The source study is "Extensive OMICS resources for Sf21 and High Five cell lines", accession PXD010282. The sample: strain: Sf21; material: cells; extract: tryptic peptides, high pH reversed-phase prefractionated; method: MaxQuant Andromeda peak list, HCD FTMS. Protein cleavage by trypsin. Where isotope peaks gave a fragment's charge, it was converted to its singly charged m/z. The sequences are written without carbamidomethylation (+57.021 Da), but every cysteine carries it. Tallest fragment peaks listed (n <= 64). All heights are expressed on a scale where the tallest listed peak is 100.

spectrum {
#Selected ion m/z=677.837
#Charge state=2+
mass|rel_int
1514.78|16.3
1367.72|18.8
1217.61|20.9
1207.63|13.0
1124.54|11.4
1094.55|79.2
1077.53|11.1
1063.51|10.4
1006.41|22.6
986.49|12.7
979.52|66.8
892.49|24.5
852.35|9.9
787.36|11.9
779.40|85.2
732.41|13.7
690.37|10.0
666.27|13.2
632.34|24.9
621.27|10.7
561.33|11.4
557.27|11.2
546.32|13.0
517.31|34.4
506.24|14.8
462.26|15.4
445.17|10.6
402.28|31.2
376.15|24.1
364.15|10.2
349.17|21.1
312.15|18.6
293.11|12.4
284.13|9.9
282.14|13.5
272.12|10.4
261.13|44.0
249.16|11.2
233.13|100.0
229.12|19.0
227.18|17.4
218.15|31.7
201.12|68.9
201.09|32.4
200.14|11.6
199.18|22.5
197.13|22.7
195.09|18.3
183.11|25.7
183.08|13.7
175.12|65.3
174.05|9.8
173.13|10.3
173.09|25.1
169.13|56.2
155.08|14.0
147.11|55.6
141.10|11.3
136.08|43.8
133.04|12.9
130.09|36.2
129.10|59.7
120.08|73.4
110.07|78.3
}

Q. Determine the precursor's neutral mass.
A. Neutral mass = 2 × (m/z − 1.00728) = 1353.659 Da.

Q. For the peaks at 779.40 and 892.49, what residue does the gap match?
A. Between the peaks lies a gap of 113.09, matching leucine or isoleucine (L/I), for which the residue mass is 113.08.

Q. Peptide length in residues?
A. A total of 11 residues.

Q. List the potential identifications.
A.
  M(+15.99)LDSIFDDVKR - confident, 99%

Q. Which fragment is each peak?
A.
175.12  y1
402.28  y3
517.31  y4
632.34  y5
779.40  y6
892.49  y7
979.52  y8
1094.55  y9
1207.63  y10
261.13  b2
376.15  b3
1077.53  y9-NH3
197.13  b2-CH4SO
312.15  b3-CH4SO
445.17  b4-H2O
233.13  a2
120.08  immonium F

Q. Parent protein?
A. Signal peptidase complex catalytic subunit SEC11 (LOC118268163, A0A9R0D330, Spodoptera frugiperda), residues 1 to 11; it is shared, with other genes numbering 1.